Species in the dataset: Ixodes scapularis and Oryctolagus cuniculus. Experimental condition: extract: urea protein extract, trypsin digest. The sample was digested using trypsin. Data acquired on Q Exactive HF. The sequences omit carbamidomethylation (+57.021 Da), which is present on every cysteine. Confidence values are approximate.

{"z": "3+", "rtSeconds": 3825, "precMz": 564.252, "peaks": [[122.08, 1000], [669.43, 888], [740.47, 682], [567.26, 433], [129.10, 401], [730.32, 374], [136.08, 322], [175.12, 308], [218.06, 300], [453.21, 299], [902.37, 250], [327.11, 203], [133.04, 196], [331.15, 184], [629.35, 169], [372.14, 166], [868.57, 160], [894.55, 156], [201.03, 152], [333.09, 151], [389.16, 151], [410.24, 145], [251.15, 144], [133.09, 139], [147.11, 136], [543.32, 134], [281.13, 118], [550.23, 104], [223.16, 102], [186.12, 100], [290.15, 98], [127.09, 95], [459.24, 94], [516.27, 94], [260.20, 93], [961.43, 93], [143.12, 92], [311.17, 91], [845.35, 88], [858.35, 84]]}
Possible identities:
1. GKLCGLCGDYNYDR (moderate, 65%)
2. GKLCGICGDYNYDR (very weak, 30%)
Leucine and isoleucine cannot be told apart here.
What each peak is (best match):
175.12,y1
290.15,y2
453.21,y3
567.26,y4
730.32,y5
845.35,y6
902.37,y7
186.12,b2
459.24,b4
516.27,b5
629.35,b6
961.43,b9
550.23,y4-NH3
331.15,internal-LCG
333.09,internal-CGD
133.04,imm. C(cam)
136.08,imm. Y